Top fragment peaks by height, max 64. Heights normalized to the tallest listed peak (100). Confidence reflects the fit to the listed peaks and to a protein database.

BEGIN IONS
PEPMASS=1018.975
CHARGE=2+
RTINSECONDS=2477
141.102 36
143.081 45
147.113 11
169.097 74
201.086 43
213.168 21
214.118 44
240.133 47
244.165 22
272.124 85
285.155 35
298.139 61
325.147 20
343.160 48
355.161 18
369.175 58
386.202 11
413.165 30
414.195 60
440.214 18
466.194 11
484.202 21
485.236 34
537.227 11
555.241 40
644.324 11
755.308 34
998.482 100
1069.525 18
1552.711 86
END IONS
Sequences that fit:
1. AAAEAAPAEDAAPAADEAEAPK - 0.90
Share of listed intensity explained: 89% | Bonds covered: 10 of 21 | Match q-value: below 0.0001 | Stretches of unproven order: P7-A11, P13-D16, E17-A20
Peak labels: 147.113 = y1, 244.165 = y2, 644.324 = y6, 998.482 = y10, 1069.525 = y11, 1552.711 = y16, 143.081 = b2, 214.118 = b3, 343.160 = b4, 414.195 = b5, 485.236 = b6, 325.147 = b4-H2O, 386.202 = a5, 141.102 = internal AP-CO, 169.097 = internal AP, 201.086 = internal AE, 240.133 = internal AAP, 272.124 = internal AAE, 298.139 = internal PAE, 355.161 = internal DAAP, 369.175 = internal EAAP, 413.165 = internal PAED, 484.202 = internal PAEDA, 555.241 = internal PAEDAA

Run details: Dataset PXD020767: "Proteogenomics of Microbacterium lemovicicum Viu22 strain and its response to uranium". The sample originates from Microbacterium sp. LEw-1055. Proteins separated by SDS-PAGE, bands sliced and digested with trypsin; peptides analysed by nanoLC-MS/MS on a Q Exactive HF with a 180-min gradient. Sample conditions: strain: Viu22. Digestion: trypsin. Acquisition instrument: Q Exactive HF.